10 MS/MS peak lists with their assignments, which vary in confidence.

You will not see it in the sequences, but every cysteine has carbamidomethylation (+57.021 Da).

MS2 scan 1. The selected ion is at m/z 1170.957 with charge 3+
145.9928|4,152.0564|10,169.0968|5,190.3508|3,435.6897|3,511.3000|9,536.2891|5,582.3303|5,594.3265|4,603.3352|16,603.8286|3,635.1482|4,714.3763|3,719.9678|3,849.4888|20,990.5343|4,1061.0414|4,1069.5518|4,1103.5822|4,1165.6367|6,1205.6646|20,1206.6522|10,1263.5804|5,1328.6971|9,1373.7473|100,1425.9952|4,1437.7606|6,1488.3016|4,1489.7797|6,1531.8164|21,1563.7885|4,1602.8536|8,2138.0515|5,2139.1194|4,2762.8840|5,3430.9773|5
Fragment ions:
ion	m/z
internal PA	169.10
y5	511.30
b7	536.29
y6	582.33
y13-H2O 2+	594.33
y13 2+	603.34
y9	849.49
b22 2+	990.53
b24-NH3 2+	1061.04
b24 2+	1069.55
y13	1205.66
b15	1328.70
y15	1373.75
y31 2+	1437.76
y32 2+	1488.30
y17	1531.82
y18	1602.85
Sequences that fit:
- GPAPAAATPARPAAQPGNVNVAGTPAPTGTPAVAPAAPR	90%
Molecular formula: C153H248N48O47 | Share of listed intensity explained: 73% | Species: Caenorhabditis elegans | Order not fixed by the main ion series: G1-A7, P9-Q15, P16-V21, G23-T24, P25-A26, P27-T30, P31-V33, P35-R39

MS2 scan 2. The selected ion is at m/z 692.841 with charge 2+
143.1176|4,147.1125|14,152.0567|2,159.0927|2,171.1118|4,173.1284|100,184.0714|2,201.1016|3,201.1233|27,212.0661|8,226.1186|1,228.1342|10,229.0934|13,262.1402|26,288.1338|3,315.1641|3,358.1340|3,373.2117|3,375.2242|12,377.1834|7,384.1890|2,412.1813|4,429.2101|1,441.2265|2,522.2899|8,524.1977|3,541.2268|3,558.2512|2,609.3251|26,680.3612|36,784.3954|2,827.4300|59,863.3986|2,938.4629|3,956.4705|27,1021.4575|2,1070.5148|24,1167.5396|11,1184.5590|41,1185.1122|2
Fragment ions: no assignments
Sequences that fit: no confident match

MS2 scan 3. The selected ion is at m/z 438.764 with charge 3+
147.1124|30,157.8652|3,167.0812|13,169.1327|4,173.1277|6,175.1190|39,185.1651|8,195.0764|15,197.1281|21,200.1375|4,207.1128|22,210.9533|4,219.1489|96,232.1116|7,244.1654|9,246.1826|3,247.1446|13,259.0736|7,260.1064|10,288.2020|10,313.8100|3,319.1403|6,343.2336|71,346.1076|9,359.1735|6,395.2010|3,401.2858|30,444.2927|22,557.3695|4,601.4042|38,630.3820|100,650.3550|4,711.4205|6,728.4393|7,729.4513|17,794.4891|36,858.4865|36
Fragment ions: no assignments
Sequences that fit: unidentified

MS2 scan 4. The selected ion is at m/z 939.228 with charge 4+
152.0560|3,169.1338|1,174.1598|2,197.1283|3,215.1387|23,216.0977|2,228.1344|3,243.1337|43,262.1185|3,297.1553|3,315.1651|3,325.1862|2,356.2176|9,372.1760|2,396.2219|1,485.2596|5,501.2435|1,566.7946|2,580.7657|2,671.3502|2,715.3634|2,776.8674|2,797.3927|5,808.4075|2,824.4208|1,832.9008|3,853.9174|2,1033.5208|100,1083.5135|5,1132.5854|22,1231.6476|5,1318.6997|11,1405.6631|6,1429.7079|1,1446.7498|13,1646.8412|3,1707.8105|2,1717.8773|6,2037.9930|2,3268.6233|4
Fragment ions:
ion	m/z
internal PV-CO	169.13
internal PV	197.13
a2	215.14
internal QS	216.10
internal VQ	228.13
b2	243.13
internal NF	262.12
internal QVS-H2O	297.16
internal QVS	315.17
internal PVQ	325.19
b3	356.22
internal EIE	372.18
b4	485.26
y3	501.24
b10 2+	566.79
y5	671.35
y13-NH3 2+	715.36
y6	808.41
y9	1033.52
b10	1132.59
y11	1231.65
y12	1318.70
y13-NH3	1429.71
y13	1446.75
y15	1646.84
y16	1717.88
Sequences that fit:
- LEIEPVQVSHDQDATLNFATVQSVVPGAHGLYYR	90%
Molecular formula: C168H257N45O53 | Share of listed intensity explained: 87% | Species: Caenorhabditis elegans | Order not fixed by the main ion series: L1-E2, P5-H10, D11-F18, T20-V21, P26-A28, G30-L31, Y32-R34

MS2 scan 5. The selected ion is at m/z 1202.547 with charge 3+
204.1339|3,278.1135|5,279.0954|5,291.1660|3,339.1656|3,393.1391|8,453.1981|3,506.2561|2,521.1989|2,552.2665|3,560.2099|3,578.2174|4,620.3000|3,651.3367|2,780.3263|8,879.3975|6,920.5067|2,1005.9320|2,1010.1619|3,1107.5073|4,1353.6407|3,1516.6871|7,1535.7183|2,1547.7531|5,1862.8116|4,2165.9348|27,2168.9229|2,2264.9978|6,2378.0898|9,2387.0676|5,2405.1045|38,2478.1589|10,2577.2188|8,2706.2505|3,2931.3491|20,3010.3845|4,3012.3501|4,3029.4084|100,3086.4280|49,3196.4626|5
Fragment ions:
ion	m/z
y2	204.13
b3	278.11
y3	291.17
b4	393.14
internal PPEE	453.20
y5	506.26
b5	521.20
internal PPEEV	552.27
b6-H2O	560.21
b6	578.22
y6	620.30
internal PPEEVV	651.34
y7	780.33
y8	879.40
y10	1107.51
y19	2165.93
y20	2265.00
y21	2378.09
y26	2931.35
y27-H2O	3010.38
Sequences that fit:
- GGYDQGPPEEVVLVGVFSHQCQDDIVCNNTSGK	99%
Molecular formula: C152H233N43O55S2 | Share of listed intensity explained: 32% | Species: Caenorhabditis elegans | Order not fixed by the main ion series: G1-Y3, P8-V12, G15-D23, D24-I25, N29-T30, G32-K33

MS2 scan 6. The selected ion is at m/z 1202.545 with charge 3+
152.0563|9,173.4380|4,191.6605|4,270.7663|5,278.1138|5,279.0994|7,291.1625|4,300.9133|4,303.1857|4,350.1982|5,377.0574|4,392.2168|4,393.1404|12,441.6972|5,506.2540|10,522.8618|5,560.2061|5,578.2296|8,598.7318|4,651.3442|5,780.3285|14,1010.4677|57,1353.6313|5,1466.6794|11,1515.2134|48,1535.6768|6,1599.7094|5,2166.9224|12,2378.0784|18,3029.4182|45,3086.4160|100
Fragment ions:
ion	m/z
b3	278.11
y3	291.16
y4	392.22
b4	393.14
y5	506.25
b6-H2O	560.21
b6	578.23
y7	780.33
y21	2378.08
Sequences that fit:
- GGYDQGPPEEVVLVGVFSHQCQDDIVCNNTSGK	90%
Molecular formula: C152H233N43O55S2 | Share of listed intensity explained: 18% | Species: Caenorhabditis elegans | Order not fixed by the main ion series: G1-Y3, Q5-G6, P7-V12, L13-V26, C27-N28, S31-K33

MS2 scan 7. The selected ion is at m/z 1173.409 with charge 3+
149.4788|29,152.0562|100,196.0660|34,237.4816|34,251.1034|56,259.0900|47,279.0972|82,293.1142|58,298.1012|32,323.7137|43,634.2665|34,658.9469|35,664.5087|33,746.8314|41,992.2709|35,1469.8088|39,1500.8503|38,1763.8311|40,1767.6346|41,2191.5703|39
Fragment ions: no assignments
Sequences that fit: no confident match

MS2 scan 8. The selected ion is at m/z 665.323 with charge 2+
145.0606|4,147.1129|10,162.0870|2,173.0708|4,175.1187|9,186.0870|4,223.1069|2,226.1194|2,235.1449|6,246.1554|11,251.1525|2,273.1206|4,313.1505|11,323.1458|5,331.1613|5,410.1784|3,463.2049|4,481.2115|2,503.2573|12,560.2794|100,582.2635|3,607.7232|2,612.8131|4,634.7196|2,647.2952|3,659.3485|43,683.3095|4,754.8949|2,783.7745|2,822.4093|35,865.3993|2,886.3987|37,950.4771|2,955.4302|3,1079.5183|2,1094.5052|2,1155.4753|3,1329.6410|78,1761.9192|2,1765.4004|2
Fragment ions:
ion	m/z
b2	145.06
y1	175.12
b4-H2O	313.15
b4	331.16
y11-H2O 2+	612.81
y7	886.40
prec	1329.64
Sequences that fit:
- SGSVIPDQDQQR	55%
- other	45%

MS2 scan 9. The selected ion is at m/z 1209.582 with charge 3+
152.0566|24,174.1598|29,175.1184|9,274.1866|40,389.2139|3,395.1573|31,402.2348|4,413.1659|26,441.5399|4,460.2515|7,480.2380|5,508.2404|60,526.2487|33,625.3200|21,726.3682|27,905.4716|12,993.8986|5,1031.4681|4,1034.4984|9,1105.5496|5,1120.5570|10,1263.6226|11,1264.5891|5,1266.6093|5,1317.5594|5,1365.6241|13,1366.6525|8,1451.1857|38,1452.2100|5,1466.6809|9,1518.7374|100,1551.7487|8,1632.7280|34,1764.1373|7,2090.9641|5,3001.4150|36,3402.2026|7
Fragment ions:
ion	m/z
y1	175.12
y2	274.19
y3	389.21
b4-H2O	395.16
b4	413.17
y4	460.25
b5-H2O	508.24
b5	526.25
b6	625.32
b7	726.37
y9	905.47
y10	1034.50
y11	1105.55
y13	1263.62
y30 2+	1451.19
y16	1518.74
b21-H2O	2090.96
Sequences that fit:
- (pyro)-QAETLVTPVSSPHASDTTTTTPASGTAESASTVADVR	90%
Molecular formula: C150H244N42O62 | Share of listed intensity explained: 66% | Species: Caenorhabditis elegans | Order not fixed by the main ion series: Q1-T4, P8-T21, P22-S24, G25-T26, S29-V33

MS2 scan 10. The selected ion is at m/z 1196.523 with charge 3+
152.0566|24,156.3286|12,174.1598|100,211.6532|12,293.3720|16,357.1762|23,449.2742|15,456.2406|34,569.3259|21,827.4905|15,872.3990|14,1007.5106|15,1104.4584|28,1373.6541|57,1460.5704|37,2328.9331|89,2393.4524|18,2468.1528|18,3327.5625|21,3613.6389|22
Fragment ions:
ion	m/z
b4	357.18
b5	456.24
b6	569.33
y25 2+	1460.57
y20	2328.93
Sequences that fit:
- GVAEVLVAEYNNPDVSDAEQNDEEQSEEHQDK	60%
- other	40%

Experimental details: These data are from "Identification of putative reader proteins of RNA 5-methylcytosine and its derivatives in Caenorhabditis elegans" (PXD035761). Organism(s): Caenorhabditis elegans. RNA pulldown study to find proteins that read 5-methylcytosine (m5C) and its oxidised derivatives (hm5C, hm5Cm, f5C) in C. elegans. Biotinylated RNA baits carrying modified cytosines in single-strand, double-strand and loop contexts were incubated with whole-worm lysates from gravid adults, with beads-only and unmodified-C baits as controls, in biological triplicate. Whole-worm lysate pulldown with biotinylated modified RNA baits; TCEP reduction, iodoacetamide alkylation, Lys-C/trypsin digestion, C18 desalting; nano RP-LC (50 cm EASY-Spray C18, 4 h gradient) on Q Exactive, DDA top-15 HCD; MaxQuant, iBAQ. Digestion: trypsin. Measured on Q Exactive. Note that fragments of known charge are reported as if singly charged.